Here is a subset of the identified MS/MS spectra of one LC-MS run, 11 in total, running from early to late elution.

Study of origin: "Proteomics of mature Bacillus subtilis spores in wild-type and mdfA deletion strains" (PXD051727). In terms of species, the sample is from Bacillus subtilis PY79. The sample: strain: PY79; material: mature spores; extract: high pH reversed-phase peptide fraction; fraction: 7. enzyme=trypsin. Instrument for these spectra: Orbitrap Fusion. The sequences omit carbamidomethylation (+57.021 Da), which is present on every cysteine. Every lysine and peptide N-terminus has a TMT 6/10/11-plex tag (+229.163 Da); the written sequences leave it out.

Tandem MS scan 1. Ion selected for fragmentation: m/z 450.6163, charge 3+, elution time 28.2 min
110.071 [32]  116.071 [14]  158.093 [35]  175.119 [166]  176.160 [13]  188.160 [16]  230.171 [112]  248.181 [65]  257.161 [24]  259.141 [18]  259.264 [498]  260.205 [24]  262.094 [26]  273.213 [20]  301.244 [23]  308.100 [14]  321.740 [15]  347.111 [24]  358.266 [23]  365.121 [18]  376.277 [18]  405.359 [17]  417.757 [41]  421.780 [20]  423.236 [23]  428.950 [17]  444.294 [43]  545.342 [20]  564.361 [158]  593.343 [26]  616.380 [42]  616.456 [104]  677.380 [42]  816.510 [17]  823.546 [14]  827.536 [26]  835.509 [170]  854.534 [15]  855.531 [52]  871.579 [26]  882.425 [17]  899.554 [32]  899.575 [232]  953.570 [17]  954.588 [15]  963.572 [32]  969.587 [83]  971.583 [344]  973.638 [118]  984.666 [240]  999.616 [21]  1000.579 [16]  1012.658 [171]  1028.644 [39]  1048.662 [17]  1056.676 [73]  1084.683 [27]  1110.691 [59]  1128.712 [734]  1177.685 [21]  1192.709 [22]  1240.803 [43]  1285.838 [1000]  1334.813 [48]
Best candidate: M[Oxidation]KATGIVR
Certainty: 90%
Elemental formula: C53[13C]8H110N14[15N]2O15S | Calculated monoisotopic mass: 1348.8266 Da | Bond coverage: 6 of 7
Fragment assignments: 158.093 = y1-NH3+, 175.119 = y1+, 230.171 = tag ion, 257.161 = y2-NH3+, 444.294 = y4+, 545.342 = y5+, 616.380 = y6+, 899.575 = b5-CH4SO+, 963.572 = b5+, 973.638 = y7+, 1012.658 = b6-CH4SO+

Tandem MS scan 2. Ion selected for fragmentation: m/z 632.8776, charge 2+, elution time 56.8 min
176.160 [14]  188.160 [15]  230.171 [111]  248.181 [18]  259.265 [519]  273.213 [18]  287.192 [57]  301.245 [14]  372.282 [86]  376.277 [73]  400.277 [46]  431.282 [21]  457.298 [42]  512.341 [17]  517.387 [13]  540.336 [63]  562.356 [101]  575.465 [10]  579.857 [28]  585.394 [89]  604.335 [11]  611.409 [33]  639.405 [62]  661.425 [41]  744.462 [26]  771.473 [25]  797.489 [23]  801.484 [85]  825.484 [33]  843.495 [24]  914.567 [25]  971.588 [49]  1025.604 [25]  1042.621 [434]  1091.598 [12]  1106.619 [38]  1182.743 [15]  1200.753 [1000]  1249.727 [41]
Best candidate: GIGM[Oxidation]VWK
Certainty: 90%
Elemental formula: C53[13C]8H99N11[15N]2O13S | Calculated monoisotopic mass: 1263.7415 Da | Bond coverage: 6 of 6
Fragment assignments: 230.171 = tag ion, 287.192 = b1+, 372.282 = a2+, 376.277 = y1+, 400.277 = b2+, 457.298 = b3+, 540.336 = b4-CH4SO+, 562.356 = y2+, 604.335 = b4+, 639.405 = b5-CH4SO+, 661.425 = y3+, 744.462 = y4-CH4SO+, 801.484 = y5-CH4SO+, 825.484 = b6-CH4SO+, 914.567 = y6-CH4SO+

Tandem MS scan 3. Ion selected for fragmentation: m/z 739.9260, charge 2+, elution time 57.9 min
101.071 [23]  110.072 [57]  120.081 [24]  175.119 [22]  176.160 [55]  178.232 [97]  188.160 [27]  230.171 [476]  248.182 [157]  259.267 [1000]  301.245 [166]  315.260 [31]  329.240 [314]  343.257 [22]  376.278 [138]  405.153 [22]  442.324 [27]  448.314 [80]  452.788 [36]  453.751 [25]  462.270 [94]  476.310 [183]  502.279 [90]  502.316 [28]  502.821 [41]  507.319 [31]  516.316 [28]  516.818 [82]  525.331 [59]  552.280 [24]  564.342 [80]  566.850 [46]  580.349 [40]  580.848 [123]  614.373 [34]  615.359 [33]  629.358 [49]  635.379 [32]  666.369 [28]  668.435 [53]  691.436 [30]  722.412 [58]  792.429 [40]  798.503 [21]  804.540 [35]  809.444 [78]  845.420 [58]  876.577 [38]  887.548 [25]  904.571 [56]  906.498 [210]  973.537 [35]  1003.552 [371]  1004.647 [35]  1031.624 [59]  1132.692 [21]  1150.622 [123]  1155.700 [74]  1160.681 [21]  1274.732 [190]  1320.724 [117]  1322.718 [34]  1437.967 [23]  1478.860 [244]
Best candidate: VFPPSSAGMK
Certainty: 99%
Elemental formula: C62[13C]8H113N13[15N]2O17S | Calculated monoisotopic mass: 1477.8369 Da | Bond coverage: 9 of 9
Fragment assignments: 120.081 = immonium F, 230.171 = tag ion, 301.245 = a1+, 329.240 = b1+, 376.278 = y1+, 448.314 = a2+, 453.751 = y7++, 476.310 = b2+, 502.279 = y8++, 507.319 = y2+, 564.342 = y3+, 635.379 = y4+, 722.412 = y5+, 809.444 = y6+, 906.498 = y7+, 1003.552 = y8+, 1150.622 = y9+, 1478.860 = parent+

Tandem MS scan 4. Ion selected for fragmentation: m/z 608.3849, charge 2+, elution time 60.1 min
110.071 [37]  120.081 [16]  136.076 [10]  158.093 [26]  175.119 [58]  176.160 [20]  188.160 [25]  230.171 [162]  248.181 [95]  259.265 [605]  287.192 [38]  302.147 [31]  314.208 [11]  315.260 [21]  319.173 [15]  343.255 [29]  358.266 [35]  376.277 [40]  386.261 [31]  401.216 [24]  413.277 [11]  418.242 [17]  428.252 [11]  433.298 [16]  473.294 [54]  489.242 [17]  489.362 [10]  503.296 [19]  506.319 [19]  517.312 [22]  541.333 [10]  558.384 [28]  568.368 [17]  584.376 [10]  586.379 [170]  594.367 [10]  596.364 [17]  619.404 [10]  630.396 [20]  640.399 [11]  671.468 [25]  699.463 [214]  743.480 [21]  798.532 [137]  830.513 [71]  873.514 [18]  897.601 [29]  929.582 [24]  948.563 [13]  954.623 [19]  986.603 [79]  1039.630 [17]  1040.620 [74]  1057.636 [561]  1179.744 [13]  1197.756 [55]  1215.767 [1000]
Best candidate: GVSLIVVGSR
Certainty: 99%
Elemental formula: C51[13C]4H99N14[15N]O15 | Calculated monoisotopic mass: 1214.7550 Da | Bond coverage: 9 of 9
Fragment assignments: 158.093 = y1-NH3+, 175.119 = y1+, 230.171 = tag ion, 287.192 = b1+, 302.147 = y3-NH3+, 314.208 = int. SLI, 319.173 = y3+, 358.266 = a2+, 386.261 = b2+, 401.216 = y4-NH3+, 413.277 = int. VSLI, 418.242 = y4+, 473.294 = b3+, 517.312 = y5+, 558.384 = a4+, 568.368 = b4-H2O+, 586.379 = b4+, 630.396 = y6+, 671.468 = a5+, 699.463 = b5+, 743.480 = y7+, 798.532 = b6+, 830.513 = y8+, 897.601 = b7+, 929.582 = y9+, 954.623 = b8+, 1215.767 = parent+

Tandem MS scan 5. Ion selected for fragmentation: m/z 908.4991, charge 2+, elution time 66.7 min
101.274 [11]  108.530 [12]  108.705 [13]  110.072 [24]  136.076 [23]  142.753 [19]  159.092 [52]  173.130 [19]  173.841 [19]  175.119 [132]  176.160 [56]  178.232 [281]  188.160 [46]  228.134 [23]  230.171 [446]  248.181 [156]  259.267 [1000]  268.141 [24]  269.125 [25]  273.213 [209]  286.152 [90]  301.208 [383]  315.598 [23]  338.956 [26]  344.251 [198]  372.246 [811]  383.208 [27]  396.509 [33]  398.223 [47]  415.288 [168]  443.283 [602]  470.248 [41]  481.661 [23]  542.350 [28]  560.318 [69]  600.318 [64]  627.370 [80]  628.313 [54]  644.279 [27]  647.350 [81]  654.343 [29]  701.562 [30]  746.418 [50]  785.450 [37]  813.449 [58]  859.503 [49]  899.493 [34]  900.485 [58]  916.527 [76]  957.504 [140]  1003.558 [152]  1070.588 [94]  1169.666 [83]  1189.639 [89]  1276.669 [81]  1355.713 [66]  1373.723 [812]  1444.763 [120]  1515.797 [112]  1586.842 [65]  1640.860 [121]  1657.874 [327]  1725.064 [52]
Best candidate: AAAPSWSGLVSGTVQR
Certainty: 99%
Elemental formula: C77[13C]4H131N22[15N]O24 | Calculated monoisotopic mass: 1814.9842 Da | Bond coverage: 12 of 15
Fragment assignments: 159.092 = immonium W, 175.119 = y1+, 228.134 = int. VQ, 230.171 = tag ion, 273.213 = a1+, 286.152 = y2-NH3+, 301.208 = b1+, 344.251 = a2+, 372.246 = b2+, 415.288 = a3+, 443.283 = b3+, 560.318 = y5+, 627.370 = b5+, 628.313 = int. PSWSGL, 647.350 = y6+, 746.418 = y7+, 785.450 = a6+, 813.449 = b6+, 859.503 = y8+, 899.493 = parent-H2O++, 900.485 = b7+, 916.527 = y9+, 957.504 = b8+, 1003.558 = y10+, 1070.588 = b9+, 1169.666 = b10+, 1189.639 = y11+, 1276.669 = y12+, 1355.713 = y13-H2O+, 1373.723 = y13+, 1444.763 = y14+, 1515.797 = y15+

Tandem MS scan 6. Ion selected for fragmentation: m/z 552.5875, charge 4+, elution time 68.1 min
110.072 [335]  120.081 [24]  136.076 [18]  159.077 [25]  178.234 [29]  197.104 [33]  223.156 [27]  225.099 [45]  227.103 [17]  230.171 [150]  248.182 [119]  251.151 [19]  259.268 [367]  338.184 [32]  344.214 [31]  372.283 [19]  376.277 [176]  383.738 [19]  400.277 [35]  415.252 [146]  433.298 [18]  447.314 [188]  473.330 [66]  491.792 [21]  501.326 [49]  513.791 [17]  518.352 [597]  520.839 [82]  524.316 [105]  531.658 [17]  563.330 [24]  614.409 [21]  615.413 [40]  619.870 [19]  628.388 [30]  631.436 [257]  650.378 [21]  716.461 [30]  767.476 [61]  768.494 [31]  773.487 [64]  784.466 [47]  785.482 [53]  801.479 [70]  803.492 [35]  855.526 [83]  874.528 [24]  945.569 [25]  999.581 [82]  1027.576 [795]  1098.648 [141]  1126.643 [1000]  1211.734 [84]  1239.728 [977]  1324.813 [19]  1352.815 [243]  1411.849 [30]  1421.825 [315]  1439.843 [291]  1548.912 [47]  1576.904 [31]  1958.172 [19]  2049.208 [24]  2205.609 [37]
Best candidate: RLAGSSPEVLISHIAAK
Certainty: 99%
Elemental formula: C93[13C]8H173N25[15N]2O27 | Calculated monoisotopic mass: 2206.3203 Da | Bond coverage: 10 of 16
Fragment assignments: 110.072 = immonium H, 197.104 = int. SH-CO, 223.156 = int. HI-CO, 225.099 = int. SH, 227.103 = int. PE, 230.171 = tag ion, 251.151 = int. HI, 338.184 = int. ISH, 376.277 = y1+, 447.314 = y2+, 501.326 = y3-NH3+, 518.352 = y3+, 614.409 = y4-NH3+, 631.436 = y4+, 768.494 = y5+, 773.487 = a6+, 801.479 = b6+, 855.526 = y6+, 999.581 = a8+, 1027.576 = b8+, 1098.648 = a9+, 1126.643 = b9+, 1211.734 = a10+, 1239.728 = b10+, 1324.813 = a11+, 1352.815 = b11+, 1411.849 = a12+, 1421.825 = b12-H2O+, 1439.843 = b12+, 1548.912 = a13+, 1576.904 = b13+

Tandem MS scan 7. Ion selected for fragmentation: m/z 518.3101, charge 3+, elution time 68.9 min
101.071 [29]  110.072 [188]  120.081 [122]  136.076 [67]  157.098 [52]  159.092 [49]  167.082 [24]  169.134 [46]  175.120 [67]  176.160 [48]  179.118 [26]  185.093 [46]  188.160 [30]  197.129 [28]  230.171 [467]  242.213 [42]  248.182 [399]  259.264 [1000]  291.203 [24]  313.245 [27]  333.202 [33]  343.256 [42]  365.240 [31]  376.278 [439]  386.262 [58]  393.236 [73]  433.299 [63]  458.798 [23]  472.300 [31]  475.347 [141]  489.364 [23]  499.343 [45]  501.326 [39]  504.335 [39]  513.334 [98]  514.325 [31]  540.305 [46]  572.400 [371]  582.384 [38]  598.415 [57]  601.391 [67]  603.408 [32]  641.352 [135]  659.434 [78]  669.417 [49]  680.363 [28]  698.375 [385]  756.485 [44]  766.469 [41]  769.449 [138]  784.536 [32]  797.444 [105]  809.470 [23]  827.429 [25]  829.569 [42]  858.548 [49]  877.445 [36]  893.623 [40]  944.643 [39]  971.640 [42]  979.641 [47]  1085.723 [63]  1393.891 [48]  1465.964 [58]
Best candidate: YFTGVPSPVK
Certainty: 99%
Elemental formula: C69[13C]8H119N13[15N]2O18 | Calculated monoisotopic mass: 1551.9067 Da | Bond coverage: 9 of 9
Fragment assignments: 120.081 = immonium F, 136.076 = immonium Y, 230.171 = tag ion, 365.240 = a1+, 376.278 = y1+, 393.236 = b1+, 475.347 = y2+, 540.305 = b2+, 572.400 = y3+, 641.352 = b3+, 659.434 = y4+, 680.363 = b4-H2O+, 698.375 = b4+, 756.485 = y5+, 769.449 = a5+, 797.444 = b5+

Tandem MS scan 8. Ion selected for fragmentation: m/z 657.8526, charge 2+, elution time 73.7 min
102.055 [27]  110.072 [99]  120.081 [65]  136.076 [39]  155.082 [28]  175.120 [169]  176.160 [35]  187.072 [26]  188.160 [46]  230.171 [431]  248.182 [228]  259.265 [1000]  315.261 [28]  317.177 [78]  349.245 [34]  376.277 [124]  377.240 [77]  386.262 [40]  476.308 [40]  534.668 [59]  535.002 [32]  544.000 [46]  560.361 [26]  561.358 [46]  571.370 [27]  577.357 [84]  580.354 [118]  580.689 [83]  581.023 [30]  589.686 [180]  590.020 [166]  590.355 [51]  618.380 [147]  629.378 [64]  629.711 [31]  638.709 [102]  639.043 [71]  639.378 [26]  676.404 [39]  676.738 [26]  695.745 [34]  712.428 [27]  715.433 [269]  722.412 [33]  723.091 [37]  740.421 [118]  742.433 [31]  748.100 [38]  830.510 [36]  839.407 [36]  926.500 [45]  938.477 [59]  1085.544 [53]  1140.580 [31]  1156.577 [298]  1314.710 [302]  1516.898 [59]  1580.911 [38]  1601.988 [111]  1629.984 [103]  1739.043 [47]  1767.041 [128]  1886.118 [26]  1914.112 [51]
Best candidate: FVTYWVDR
Certainty: 90%
Elemental formula: C61[13C]4H92N13[15N]O15 | Calculated monoisotopic mass: 1313.6971 Da | Bond coverage: 6 of 7
Fragment assignments: 120.081 = immonium F, 136.076 = immonium Y, 175.120 = y1+, 230.171 = tag ion, 349.245 = a1+, 377.240 = b1+, 476.308 = b2+, 577.357 = b3+, 712.428 = a4+, 722.412 = b4-H2O+, 740.421 = b4+, 839.407 = y6+, 926.500 = b5+, 938.477 = y7+, 1314.710 = parent+

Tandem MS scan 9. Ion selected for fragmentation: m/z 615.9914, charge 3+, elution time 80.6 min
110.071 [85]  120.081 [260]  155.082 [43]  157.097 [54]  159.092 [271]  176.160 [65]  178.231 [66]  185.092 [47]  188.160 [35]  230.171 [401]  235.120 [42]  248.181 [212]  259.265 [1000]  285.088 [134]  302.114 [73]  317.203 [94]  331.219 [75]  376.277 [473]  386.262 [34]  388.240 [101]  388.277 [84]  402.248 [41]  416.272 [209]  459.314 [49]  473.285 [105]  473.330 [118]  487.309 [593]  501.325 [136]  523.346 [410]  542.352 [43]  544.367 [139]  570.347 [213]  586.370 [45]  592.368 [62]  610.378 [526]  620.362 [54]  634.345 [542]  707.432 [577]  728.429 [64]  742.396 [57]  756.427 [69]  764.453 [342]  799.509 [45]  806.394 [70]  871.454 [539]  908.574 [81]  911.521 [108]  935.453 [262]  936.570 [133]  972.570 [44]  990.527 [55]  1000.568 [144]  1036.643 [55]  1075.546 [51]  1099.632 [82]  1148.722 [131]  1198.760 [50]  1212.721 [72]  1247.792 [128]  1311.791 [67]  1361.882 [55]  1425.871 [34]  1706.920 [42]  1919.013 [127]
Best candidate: SVAM[Oxidation]WDFGPSFK
Certainty: 99%
Elemental formula: C81[13C]8H130N16[15N]2O22S | Calculated monoisotopic mass: 1844.9537 Da | Bond coverage: 10 of 11
Fragment assignments: 120.081 = immonium F, 155.082 = int. GP, 157.097 = int. PS-CO, 159.092 = immonium W, 185.092 = int. PS, 230.171 = tag ion, 302.114 = int. WD, 317.203 = b1+, 376.277 = y1+, 388.277 = a2+, 416.272 = b2+, 459.314 = a3+, 487.309 = b3+, 523.346 = y2+, 570.347 = b4-CH4SO+, 592.368 = y3-H2O+, 610.378 = y3+, 634.345 = b4+, 707.432 = y4+, 756.427 = b5-CH4SO+, 764.453 = y5+, 871.454 = b6-CH4SO+, 911.521 = y6+, 935.453 = b6+, 1075.546 = b8-CH4SO+

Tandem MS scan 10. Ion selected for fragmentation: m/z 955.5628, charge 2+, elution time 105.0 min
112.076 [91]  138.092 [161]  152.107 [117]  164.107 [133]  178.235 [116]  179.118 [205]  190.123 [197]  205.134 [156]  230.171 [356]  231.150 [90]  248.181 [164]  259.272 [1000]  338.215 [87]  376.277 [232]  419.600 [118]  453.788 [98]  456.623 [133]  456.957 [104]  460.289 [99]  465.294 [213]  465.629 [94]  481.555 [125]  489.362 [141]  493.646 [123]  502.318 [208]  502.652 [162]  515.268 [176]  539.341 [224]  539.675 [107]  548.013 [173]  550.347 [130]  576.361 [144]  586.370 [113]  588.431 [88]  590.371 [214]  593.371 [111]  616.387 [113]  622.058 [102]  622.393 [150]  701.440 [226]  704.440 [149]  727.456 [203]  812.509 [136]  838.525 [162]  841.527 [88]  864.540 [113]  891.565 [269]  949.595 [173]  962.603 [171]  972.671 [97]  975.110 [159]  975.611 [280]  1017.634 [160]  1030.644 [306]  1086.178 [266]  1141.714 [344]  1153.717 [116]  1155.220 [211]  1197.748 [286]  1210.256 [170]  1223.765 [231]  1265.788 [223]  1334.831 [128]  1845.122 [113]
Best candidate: SM[Oxidation]DM[Oxidation]IVSILAVLK
Certainty: 90%
Elemental formula: C79[13C]8H154N16[15N]2O24S2 | Calculated monoisotopic mass: 1909.1034 Da | Bond coverage: 4 of 12
Fragment assignments: 230.171 = tag ion, 376.277 = y1+, 489.362 = y2+, 515.268 = b3-CH4SO+, 588.431 = y3+, 972.671 = y7+

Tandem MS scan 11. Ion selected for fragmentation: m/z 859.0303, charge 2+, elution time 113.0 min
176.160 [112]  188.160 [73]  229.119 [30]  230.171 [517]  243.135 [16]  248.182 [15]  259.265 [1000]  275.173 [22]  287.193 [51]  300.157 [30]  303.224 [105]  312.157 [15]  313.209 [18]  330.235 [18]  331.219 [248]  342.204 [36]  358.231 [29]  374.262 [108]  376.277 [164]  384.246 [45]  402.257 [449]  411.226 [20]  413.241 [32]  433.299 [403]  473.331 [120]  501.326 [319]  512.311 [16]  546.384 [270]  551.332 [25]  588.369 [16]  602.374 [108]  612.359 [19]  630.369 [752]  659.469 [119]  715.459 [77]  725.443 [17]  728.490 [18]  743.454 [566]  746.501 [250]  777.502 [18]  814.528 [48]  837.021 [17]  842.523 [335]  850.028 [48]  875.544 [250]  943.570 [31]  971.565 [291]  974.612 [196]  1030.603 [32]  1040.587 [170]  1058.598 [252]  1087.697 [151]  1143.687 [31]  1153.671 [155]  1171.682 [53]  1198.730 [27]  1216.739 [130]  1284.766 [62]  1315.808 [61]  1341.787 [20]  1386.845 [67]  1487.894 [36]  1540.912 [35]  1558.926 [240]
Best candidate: TAVELVESLLGK
Certainty: 99%
Elemental formula: C72[13C]8H139N15[15N]2O23 | Calculated monoisotopic mass: 1716.0439 Da | Bond coverage: 11 of 11
Fragment assignments: 229.119 = int. VE, 230.171 = tag ion, 243.135 = int. EL, 300.157 = int. AVE, 303.224 = a1+, 331.219 = b1+, 342.204 = int. VEL, 374.262 = a2+, 376.277 = y1+, 384.246 = b2-H2O+, 402.257 = b2+, 413.241 = int. AVEL, 433.299 = y2+, 473.331 = a3+, 501.326 = b3+, 546.384 = y3+, 602.374 = a4+, 612.359 = b4-H2O+, 630.369 = b4+, 659.469 = y4+, 715.459 = a5+, 725.443 = b5-H2O+, 728.490 = y5-H2O+, 743.454 = b5+, 746.501 = y5+, 814.528 = a6+, 842.523 = b6+, 850.028 = parent-H2O++, 875.544 = y6+, 943.570 = a7+, 971.565 = b7+, 974.612 = y7+, 1030.603 = a8+, 1040.587 = b8-H2O+, 1058.598 = b8+, 1087.697 = y8+, 1143.687 = a9+, 1153.671 = b9-H2O+, 1171.682 = b9+, 1198.730 = y9-H2O+, 1216.739 = y9+, 1284.766 = b10+, 1315.808 = y10+, 1341.787 = b11+, 1386.845 = y11+